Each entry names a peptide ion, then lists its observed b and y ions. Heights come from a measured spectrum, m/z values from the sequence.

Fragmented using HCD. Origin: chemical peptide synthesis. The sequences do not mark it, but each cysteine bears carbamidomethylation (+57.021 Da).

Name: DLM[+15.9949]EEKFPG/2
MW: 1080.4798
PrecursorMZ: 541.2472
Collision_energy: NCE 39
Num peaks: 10
173.092 100 y2
229.118 11 b2
320.160 12 y3
376.154 11 b3
448.255 3 y4
505.196 6 b4
577.298 3 y5
634.239 3 b5
706.341 2 y6
909.402 3 b7

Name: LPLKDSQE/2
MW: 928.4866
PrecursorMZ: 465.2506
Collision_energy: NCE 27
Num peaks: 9
148.060 11 y1
211.144 10 b2
324.228 2 b3
408.709 100 y7(2+)
606.273 12 y5
654.382 1 b6
719.357 24 y6
782.441 5 b7
816.410 37 y7

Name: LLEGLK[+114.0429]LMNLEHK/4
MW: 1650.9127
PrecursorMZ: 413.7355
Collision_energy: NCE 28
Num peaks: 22
147.113 22 y1
227.175 58 b2
263.653 8 y4(2+)
284.172 34 y2
320.674 8 y5(2+)
376.206 6 y8(3+)
386.195 26 y6(2+)
413.239 33 b4
413.901 10 y9(3+)
432.908 9 y10(3+)
442.737 43 y7(2+)
475.922 15 y11(3+)
513.617 6 y12(3+)
526.298 39 y4
563.805 41 y8(2+)
620.348 42 y9(2+)
640.341 100 y5
648.858 52 y10(2+)
684.881 13 b11(2+)
713.380 27 y11(2+)
771.382 48 y6
884.466 28 y7

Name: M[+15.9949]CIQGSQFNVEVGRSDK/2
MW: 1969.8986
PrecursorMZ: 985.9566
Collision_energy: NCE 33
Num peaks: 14
308.073 84 b2
421.157 71 b3
562.294 44 y5
606.237 7 b5
661.363 36 y6
790.405 44 y7
889.474 20 y8
1003.517 37 y9
1150.585 44 y10
1278.644 14 y11
1365.676 27 y12
1422.697 100 y13
1550.756 56 y14
1663.840 20 y15

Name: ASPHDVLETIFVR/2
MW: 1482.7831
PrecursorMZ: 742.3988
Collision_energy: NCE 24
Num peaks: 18
175.119 3 y1
393.188 4 b4
421.256 3 y3
508.215 5 b5
534.340 1 y4
607.283 7 b6
614.838 10 y10(2+)
635.388 4 y5
663.364 100 y11(2+)
706.880 5 y12(2+)
720.367 4 b7
764.430 8 y6
849.410 2 b8
877.514 13 y7
976.583 7 y8
1063.542 1 b10
1091.609 16 y9
1228.668 6 y10

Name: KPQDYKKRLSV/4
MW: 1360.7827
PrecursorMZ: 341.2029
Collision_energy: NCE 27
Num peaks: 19
118.086 16 y1
177.610 3 b3(2+)
205.118 12 y2
226.155 32 b2
298.524 44 y7(3+)
301.703 6 y5(2+)
354.214 5 b3
365.750 46 y6(2+)
379.552 13 y9(3+)
411.903 100 y10(3+)
447.282 70 y7(2+)
469.241 35 b4
474.303 23 y4
504.795 30 y8(2+)
568.825 60 y9(2+)
602.398 70 y5
632.304 4 b5
730.493 14 y6
893.557 8 y7

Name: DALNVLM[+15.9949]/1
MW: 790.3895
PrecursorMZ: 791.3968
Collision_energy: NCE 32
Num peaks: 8
166.053 53 y1
187.071 29 b2
279.137 93 y2
300.155 55 b3
378.206 12 y3
414.198 100 b4
513.267 81 b5
626.351 6 b6